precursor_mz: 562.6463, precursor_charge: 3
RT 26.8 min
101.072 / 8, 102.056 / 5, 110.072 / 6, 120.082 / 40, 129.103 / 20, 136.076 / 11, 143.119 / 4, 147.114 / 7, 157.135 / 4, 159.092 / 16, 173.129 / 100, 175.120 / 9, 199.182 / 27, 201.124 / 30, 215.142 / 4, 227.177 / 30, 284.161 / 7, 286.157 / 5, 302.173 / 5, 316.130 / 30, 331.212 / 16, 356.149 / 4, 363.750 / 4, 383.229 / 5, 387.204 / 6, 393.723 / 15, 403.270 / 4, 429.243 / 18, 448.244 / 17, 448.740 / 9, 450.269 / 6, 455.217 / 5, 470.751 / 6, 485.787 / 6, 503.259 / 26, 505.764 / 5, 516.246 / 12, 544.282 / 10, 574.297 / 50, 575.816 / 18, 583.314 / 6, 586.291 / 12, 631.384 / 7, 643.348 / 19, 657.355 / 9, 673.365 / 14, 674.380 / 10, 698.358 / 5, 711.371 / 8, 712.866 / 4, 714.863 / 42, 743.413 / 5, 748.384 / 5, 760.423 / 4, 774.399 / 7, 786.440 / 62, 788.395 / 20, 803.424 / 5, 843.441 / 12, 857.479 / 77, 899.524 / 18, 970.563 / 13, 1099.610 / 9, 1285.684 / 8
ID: TVTVWEIPEEVKQK
Conf.: 0.99
PTMs: none
Chemical formula: C77H124N18O24
Calculated monoisotopic mass: 1684.9036 Da
Explained intensity: 42%
Bond coverage: 10 of 13
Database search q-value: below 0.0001
Protein match: 4Fe-4S ferredoxin, iron-sulfur binding domain protein (DEACI_1576, A0A8S0VWI9)
Location: 164-177
Fragment assignments: 101.072 -> imm(Q); 102.056 -> imm(E); 129.103 -> y1-H2O+; 147.114 -> y1+; 159.092 -> imm(W); 173.129 -> a2+; 201.124 -> b2+; 284.161 -> b3-H2O+; 302.173 -> b3+; 356.149 -> internal PEE; 383.229 -> b4-H2O+; 387.204 -> internal TVW; 403.270 -> y3+; 429.243 -> y7++; 455.217 -> internal PEEV; 485.787 -> y8++; 516.246 -> internal TVWE; 583.314 -> internal PEEVK; 631.384 -> y5+; 643.348 -> y10++; 698.358 -> b6-H2O+; 711.371 -> internal PEEVKQ; 743.413 -> y12++; 760.423 -> y6+; 857.479 -> y7+; 970.563 -> y8+; 1099.610 -> y9+; 1285.684 -> y10+
Likely also present: AVDRSKGEPPLYDFVAGDGVR [z=4] - 175.120 -> y1+; 331.212 -> y3+; 503.259 -> y5+; 574.297 -> y6+; 673.365 -> y7+; 843.441 -> b8+

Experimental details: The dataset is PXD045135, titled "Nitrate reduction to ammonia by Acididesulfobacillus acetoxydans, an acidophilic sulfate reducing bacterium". The sample under study is from Acididesulfobacillus acetoxydans. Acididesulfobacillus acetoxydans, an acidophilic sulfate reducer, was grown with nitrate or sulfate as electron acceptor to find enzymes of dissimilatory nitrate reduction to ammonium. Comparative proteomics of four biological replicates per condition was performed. Conditions of this sample: strain: DSM 29876; material: cells; medium: anoxic basal medium with glycerol and yeast extract; time: mid-exponential phase; treatment: sulfate as electron acceptor (20 mM sulfate). The protease used was trypsin. Data were collected with HCD fragmentation on Orbitrap Exploris 480.